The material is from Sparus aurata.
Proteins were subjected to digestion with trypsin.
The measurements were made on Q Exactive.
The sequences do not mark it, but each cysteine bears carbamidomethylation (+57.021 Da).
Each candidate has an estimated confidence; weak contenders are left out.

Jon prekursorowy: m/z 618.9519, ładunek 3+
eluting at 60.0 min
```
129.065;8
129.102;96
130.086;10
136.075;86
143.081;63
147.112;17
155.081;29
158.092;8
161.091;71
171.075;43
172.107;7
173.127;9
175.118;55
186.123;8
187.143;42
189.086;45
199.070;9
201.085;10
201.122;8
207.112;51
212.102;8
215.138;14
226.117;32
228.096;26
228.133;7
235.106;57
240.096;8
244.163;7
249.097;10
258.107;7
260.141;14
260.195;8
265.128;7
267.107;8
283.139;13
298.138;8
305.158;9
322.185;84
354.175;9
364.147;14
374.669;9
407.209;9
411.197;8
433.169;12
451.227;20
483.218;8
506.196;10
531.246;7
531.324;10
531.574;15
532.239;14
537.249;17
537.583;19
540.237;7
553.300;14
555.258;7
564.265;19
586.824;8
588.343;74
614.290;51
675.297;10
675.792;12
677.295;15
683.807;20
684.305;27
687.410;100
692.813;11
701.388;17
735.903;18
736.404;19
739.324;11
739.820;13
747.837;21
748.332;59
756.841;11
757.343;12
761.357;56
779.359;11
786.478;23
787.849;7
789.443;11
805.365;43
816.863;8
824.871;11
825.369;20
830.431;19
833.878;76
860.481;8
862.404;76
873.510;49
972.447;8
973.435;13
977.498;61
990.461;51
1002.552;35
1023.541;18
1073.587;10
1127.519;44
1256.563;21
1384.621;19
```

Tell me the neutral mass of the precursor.
Computed: 1853.834 Da. Method: (m/z − 1.00728) × 3.

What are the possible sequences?
STGPQQEHQTFYEFR (high)

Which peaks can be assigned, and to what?
imm Y	136.075
internal GP	155.081
y1-NH3	158.092
a2	161.091
b2-H2O	171.075
y1	175.118
b2	189.086
y3^2+	226.117
b3-H2O	228.096
internal QE-H2O	240.096
internal EH-H2O	249.097
internal QE	258.107
internal EH	267.107
internal GPQ	283.139
y2-NH3	305.158
y2	322.185
internal PQQ	354.175
internal GPQQ	411.197
y3	451.227
internal PQQE	483.218
y12^3+	537.249
y12^3+ iso1	537.583
y8-H2O^2+	555.258
y8^2+	564.265
y4	614.290
y10-H2O^2+	683.807
y10-NH3^2+	684.305
y10^2+	692.813
y11-H2O^2+	747.837
y11-NH3^2+	748.332
y11^2+	756.841
y11^2+ iso1	757.343
y5	761.357
y12^2+	805.365
y13-H2O^2+	824.871
y13-NH3^2+	825.369
y13^2+	833.878
y6	862.404
y7-H2O	972.447
y7-NH3	973.435
y7	990.461
y8	1127.519
y9	1256.563
y10	1384.621